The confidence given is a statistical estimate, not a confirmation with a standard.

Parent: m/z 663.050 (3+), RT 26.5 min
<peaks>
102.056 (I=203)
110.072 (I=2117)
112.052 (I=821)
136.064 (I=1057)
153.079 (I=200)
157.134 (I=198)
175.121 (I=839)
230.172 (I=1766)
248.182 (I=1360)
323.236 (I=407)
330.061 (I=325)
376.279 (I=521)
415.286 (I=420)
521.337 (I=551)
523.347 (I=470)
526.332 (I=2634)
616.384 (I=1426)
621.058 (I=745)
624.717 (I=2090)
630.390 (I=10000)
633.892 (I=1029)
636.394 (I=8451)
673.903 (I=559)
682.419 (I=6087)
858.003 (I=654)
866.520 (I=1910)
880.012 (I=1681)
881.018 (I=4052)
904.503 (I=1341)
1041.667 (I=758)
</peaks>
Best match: (tmt)-ARS(ph)PPQPLGELK(tmt)R (very likely)
Modifications: a TMT 6/10/11-plex tag on the N-terminus, phosphorylation on S3 and a TMT 6/10/11-plex tag on K12 | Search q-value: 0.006 | Source protein: Uncharacterized protein MISP3 (MISP3, Q96FF7) | Position in protein: 89-101 | Neutral mass: 1986.128 Da | Residues whose order the peaks leave open: A1-S3, P5-Q6, P7-E10, L11-K12
Peak labels: imm(E) (102.056), y1 (175.121), whole tag (230.172), y3^2 (323.236), y7^2 (521.337), b3-H3PO4 (526.332), precursor-H3PO4^3 (630.390), y9^2 (633.892), y10-NH3^2 (673.903), y10^2 (682.419), y7 (1041.667)

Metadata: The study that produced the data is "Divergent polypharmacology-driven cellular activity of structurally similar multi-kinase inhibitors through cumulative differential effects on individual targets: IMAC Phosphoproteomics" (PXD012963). In terms of species, the sample is from Homo sapiens. Recorded for this sample: strain: NCI-H1155; material: cells; health: lung cancer cell line; dose: 1 µM; time: 3 h; extract: IMAC phosphopeptide enrichment; tmt channels: DMSO vehicle, foretinib, cabozantinib (duplicates each). The sample was digested using trypsin. Mass spectrometer: Q Exactive.